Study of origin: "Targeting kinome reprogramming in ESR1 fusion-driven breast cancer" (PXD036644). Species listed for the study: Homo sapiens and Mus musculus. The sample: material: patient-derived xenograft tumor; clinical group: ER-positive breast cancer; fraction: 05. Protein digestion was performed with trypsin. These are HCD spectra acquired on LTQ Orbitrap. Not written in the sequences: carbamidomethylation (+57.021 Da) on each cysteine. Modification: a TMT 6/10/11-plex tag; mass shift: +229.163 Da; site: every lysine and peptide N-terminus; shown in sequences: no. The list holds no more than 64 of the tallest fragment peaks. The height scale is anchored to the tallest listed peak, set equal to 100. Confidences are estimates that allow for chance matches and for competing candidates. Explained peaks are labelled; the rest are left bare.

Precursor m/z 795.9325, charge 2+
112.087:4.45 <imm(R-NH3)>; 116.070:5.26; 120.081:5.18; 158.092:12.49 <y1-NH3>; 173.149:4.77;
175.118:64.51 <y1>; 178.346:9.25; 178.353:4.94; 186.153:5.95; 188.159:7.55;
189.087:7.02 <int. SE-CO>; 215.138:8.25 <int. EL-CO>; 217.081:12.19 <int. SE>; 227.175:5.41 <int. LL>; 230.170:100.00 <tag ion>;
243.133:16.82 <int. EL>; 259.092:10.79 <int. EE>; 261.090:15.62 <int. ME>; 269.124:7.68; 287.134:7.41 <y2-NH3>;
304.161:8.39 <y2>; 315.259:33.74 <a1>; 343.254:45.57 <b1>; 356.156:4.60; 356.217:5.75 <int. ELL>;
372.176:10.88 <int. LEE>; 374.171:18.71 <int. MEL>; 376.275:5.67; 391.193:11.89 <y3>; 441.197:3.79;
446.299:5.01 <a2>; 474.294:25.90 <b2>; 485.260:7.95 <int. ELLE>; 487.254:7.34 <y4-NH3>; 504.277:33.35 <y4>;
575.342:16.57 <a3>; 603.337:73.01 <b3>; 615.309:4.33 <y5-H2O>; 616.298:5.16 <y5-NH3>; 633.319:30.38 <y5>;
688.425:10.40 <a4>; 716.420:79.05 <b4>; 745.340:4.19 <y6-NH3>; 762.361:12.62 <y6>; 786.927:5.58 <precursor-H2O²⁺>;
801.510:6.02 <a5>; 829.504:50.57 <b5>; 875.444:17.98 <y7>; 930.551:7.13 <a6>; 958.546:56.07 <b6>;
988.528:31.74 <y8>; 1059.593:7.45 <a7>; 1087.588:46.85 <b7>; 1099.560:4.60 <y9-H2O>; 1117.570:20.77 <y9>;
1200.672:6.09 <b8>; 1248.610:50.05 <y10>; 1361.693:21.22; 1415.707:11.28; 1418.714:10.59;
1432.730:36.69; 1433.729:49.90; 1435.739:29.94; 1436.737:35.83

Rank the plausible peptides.
LMELLEEISER
Reliability: 99%

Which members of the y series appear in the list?
y1, y2, y3, y4, y5, y6, y7, y8, y9 and y10.